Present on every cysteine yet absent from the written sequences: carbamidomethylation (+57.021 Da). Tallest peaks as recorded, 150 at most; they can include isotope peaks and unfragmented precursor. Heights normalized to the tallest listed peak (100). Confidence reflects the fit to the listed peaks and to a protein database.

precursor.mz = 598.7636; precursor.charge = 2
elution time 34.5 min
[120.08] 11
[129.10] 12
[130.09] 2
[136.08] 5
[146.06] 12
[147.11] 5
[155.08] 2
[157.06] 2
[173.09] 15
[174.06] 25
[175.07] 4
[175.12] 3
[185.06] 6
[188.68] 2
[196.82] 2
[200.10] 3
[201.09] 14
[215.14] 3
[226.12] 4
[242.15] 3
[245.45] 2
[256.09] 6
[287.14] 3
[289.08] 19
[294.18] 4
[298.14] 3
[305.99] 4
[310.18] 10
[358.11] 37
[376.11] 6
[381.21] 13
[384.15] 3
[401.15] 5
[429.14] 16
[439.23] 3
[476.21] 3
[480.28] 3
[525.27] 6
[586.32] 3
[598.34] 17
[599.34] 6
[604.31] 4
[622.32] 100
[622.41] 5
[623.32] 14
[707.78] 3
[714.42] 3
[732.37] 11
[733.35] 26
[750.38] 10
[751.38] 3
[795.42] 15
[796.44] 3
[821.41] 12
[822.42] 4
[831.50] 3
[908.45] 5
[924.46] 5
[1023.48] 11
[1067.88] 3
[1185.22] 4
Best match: [Acetyl]-MDSAQPSGSFK - 99%
Formula: C50H77N13O19S
Monoisotopic mass: 1195.5179 Da
Mass error: -4.4 ppm
Intensity explained: 69%
Bonds covered: 9 of 10
From protein: L-serine dehydratase/L-threonine deaminase (SDS, P20132)
Location: 31-41
Species: Homo sapiens
Stretches of unproven order: S7-G8
Assignments: 147.11 -> y1, 294.18 -> y2, 381.21 -> y3, 525.27 -> y5, 622.32 -> y6, 750.38 -> y7, 821.41 -> y8, 908.45 -> y9, 1023.48 -> y10, 174.06 -> b1, 289.08 -> b2, 376.11 -> b3, 129.10 -> y1-H2O, 130.09 -> y1-NH3, 604.31 -> y6-H2O, 732.37 -> y7-H2O, 733.35 -> y7-NH3, 358.11 -> b3-H2O, 429.14 -> b4-H2O, 146.06 -> a1, 200.10 -> internal-AQ, 226.12 -> internal-QP, 287.14 -> internal-SAQ, 476.21 -> internal-PSGSF, 120.08 -> F immonium, 623.32 -> y6 isotope, 751.38 -> y7 isotope, 822.42 -> y8 isotope

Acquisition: Sample species: Homo sapiens. Proteins were digested with trypsin. These are HCD spectra.